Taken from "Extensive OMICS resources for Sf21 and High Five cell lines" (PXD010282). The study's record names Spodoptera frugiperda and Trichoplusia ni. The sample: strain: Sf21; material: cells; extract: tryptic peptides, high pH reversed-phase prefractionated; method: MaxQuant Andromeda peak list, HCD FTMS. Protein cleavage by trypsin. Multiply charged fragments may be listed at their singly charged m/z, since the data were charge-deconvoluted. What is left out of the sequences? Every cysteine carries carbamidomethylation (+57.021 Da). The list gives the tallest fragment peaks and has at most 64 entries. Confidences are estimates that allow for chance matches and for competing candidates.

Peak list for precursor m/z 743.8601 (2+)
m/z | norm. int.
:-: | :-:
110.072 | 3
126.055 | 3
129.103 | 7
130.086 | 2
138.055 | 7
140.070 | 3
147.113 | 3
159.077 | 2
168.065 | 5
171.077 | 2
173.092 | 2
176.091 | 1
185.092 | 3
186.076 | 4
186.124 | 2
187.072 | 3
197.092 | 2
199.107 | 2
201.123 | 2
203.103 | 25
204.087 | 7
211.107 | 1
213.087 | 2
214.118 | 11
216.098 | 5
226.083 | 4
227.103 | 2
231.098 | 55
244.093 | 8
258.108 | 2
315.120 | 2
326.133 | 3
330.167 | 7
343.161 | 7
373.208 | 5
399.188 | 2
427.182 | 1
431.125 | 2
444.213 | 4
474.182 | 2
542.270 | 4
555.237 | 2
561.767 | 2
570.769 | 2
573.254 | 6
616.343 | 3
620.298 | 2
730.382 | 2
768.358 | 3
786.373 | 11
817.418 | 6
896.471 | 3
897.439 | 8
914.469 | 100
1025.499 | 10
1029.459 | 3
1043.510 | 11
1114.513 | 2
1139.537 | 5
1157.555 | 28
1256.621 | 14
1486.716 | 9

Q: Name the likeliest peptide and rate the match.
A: {"TEVNEPSNSRPEK": "99%"}

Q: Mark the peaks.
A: 129.103 y1-H2O | 130.086 y1-NH3 | 147.113 y1 | 185.092 int(PS) | 186.124 int(VN-CO) | 199.107 int(EP-CO) | 203.103 a2 | 213.087 b2-H2O | 214.118 int(VN) | 216.098 int(NE-CO) | 226.083 int(NE-H2O) | 227.103 int(EP) | 231.098 b2 | 244.093 int(NE) | 330.167 b3 | 343.161 int(EVN) | 373.208 y3 | 427.182 b4-NH3 | 444.213 b4 | 542.270 int(PSNSR) | 555.237 b5-H2O | 570.769 y10-NH3^2+ | 573.254 b5 | 616.343 y5 | 620.298 y11-NH3^2+ | 730.382 y6 | 817.418 y7 | 897.439 y8-NH3 | 914.469 y8 | 1025.499 y9-H2O | 1043.510 y9 | 1114.513 b10 | 1139.537 y10-H2O | 1157.555 y10 | 1256.621 y11 | 1486.716 parent

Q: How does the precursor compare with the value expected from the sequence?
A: We calculate m/z 743.8603, so the error is -0.2 ppm.